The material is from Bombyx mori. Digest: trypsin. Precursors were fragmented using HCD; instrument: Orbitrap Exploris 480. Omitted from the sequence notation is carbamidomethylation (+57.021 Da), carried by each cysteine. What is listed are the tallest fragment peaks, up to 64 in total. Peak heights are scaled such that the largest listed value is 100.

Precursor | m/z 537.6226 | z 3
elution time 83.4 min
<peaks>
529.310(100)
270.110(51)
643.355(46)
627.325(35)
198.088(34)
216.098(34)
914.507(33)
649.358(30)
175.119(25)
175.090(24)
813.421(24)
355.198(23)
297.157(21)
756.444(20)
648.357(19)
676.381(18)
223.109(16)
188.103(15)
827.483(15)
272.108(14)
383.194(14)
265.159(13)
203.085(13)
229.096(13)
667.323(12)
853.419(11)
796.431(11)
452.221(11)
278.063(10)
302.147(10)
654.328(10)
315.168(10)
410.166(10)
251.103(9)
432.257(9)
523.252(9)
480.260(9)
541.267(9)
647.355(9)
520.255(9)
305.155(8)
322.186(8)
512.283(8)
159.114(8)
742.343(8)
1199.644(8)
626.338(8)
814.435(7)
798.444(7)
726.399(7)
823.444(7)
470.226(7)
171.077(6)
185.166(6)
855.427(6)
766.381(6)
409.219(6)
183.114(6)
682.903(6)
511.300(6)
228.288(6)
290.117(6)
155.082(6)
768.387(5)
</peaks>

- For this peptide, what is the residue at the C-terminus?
  The residue is arginine (R).

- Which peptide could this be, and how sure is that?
  NTVPGDISALNPSGIR
Chance of being right: 0.99

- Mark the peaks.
  155.082: int. PG
175.119: y1
188.103: a2
198.088: b2-18
216.098: b2
265.159: y5^2+
270.110: int. PGD
297.157: b3-18
315.168: b3
322.186: y6^2+
355.198: int. TVPG
383.194: int. PGDI
432.257: y4
452.221: b5-17
470.226: int. PGDIS
511.300: y5-18
512.283: y5-17
529.310: y5
541.267: int. PGDISA
626.338: y6-17
643.355: y6
756.444: y7
766.381: b8-18
827.483: y8
855.427: b9
914.507: y9
1199.644: y12

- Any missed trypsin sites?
  No missed sites.

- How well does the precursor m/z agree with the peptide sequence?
  +2.2 ppm, based on a calculated m/z of 537.6214.